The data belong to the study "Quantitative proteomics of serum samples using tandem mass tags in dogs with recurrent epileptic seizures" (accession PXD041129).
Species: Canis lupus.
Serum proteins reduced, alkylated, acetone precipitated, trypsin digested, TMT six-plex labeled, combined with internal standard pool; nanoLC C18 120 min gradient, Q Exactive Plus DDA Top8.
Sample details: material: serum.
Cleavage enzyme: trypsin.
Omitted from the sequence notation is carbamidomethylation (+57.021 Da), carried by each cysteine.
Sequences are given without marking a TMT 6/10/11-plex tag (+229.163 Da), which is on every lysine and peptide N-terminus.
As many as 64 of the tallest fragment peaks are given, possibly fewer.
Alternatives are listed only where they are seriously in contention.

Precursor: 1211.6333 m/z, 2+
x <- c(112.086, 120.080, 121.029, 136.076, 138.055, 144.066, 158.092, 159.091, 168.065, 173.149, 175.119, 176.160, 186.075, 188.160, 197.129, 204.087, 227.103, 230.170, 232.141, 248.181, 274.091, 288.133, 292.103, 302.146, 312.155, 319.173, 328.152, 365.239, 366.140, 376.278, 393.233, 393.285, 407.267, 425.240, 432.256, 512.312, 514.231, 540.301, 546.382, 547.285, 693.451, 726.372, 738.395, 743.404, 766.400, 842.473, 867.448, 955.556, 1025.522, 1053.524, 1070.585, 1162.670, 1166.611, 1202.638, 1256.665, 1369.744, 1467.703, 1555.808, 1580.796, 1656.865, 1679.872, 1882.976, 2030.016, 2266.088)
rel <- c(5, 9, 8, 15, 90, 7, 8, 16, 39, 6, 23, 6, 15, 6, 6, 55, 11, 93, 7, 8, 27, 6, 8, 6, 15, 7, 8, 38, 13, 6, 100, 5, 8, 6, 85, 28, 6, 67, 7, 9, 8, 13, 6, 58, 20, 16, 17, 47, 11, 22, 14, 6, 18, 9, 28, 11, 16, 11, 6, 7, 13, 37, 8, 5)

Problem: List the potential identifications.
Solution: YFPETWIWDLVPVDLSGR [high, 99%]

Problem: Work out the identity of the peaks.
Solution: 175.119 is y1 | 232.141 is y2 | 319.173 is y3 | 432.256 is y4 | 547.285 is y5 | 743.404 is y7 | 842.473 is y8 | 955.556 is y9 | 1070.585 is y10 | 1256.665 is y11 | 1369.744 is y12 | 1555.808 is y13 | 1656.865 is y14 | 1882.976 is y16 | 2030.016 is y17 | 393.233 is b1 | 540.301 is b2 | 766.400 is b4 | 867.448 is b5 | 1053.524 is b6 | 1166.611 is b7 | 1467.703 is b9 | 1580.796 is b10 | 1679.872 is b11 | 158.092 is y1-NH3 | 302.146 is y3-NH3 | 726.372 is y7-NH3 | 365.239 is a1 | 512.312 is a2 | 1025.522 is a6 | 1202.638 is p-H2O++ | 197.129 is int. VP | 227.103 is int. PE | 288.133 is int. TW | 312.155 is int. PVD | 328.152 is int. PET | 425.240 is int. DLVP | 514.231 is int. PETW | 112.086 is imm R-NH3 | 120.080 is imm F | 136.076 is imm Y | 159.091 is imm W | 230.170 is tag ion

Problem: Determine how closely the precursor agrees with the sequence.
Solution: Referenced to the computed m/z of 1211.6359, the error is -2.1 ppm.

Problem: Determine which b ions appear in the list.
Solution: b1, b2, b4, b5, b6, b7, b9, b10 and b11.